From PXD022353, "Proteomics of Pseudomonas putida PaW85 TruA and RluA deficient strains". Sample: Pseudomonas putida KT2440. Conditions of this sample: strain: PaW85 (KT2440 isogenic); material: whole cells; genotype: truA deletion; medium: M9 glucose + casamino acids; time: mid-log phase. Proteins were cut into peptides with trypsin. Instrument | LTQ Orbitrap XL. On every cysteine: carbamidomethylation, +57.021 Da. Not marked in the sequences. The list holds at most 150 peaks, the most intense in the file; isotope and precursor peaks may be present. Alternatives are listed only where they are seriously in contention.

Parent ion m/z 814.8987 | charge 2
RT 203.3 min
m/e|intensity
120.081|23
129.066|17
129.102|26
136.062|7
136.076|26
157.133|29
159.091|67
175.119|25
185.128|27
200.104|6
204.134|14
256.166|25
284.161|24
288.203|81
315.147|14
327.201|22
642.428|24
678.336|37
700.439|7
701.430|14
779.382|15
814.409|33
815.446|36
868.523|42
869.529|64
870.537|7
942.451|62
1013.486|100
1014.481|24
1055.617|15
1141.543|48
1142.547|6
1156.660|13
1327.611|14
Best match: STIWQAYTPQMFR
Estimated probability: 0.99
Not ruled out: none found
Elemental formula: C75H109N19O20S
Monoisotopic mass: 1627.7817 Da
Backbone bonds with an ion: 7 of 12
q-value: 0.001
Protein: 2-C-methyl-D-erythritol 4-phosphate cytidylyltransferase (ispD, Q88MF7)
Location: 162-174
Identified fragments: y_8 1013.486; imm W 159.091; y_7 942.451; y_9 1141.543; y_5 678.336; imm Y 136.076; y_1 175.119; y_8 isotope 1014.481; b_3-H2O 284.161; imm F 120.081; y_6 779.382; y_10 1327.611; internal WQ 315.147; y_9 isotope 1142.547; internal QA 200.104